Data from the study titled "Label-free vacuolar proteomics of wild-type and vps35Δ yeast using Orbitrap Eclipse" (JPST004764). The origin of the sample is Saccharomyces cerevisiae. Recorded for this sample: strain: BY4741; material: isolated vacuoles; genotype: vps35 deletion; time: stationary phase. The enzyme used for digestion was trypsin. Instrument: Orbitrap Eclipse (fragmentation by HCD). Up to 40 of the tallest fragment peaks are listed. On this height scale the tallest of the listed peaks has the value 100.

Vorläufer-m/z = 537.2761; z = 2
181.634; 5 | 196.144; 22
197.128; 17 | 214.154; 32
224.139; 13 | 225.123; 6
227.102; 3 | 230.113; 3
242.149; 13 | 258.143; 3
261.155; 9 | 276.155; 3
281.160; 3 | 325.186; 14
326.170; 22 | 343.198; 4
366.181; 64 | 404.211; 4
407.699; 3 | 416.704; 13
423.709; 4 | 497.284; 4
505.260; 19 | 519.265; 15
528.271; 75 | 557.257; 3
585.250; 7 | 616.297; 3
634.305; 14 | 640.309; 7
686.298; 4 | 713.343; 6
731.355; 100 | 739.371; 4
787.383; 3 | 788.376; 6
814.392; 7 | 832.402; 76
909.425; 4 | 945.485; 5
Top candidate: QITPETQEK
Assignment confidence: 99%
PTMs: none; Monoisotopic mass: 1072.5401 Da; Error: -2.2 ppm; Matched intensity: 83%; Backbone bonds with an ion: 7 of 8; Protein match: V-type proton ATPase subunit F (VMA7, P39111); Organism: Saccharomyces cerevisiae; Peptide ends: one end was not made by the enzyme
Annotated peaks:
| m/z | ion |
|---|---|
| 276.155 | y2 +EK |
| 404.211 | y3 +Q |
| 505.260 | y4 +T |
| 634.305 | y5 +E |
| 731.355 | y6 +P |
| 366.181 | y6++ |
| 832.402 | y7 +T |
| 416.704 | y7++ |
| 945.485 | y8 +I |
| 242.149 | b2 +QI |
| 343.198 | b3 +T |
| 258.143 | y2-H2O |
| 616.297 | y5-H2O |
| 713.343 | y6-H2O |
| 814.392 | y7-H2O |
| 407.699 | y7-H2O++ |
| 224.139 | b2-H2O |
| 225.123 | b2-NH3 |
| 325.186 | b3-H2O |
| 326.170 | b3-NH3 |
| 909.425 | b8-H2O |
| 214.154 | a2 |
| 528.271 | precursor-H2O++ |
| 227.102 | int. PE |
| 230.113 | int. TQ |
| 585.250 | int. PETQE |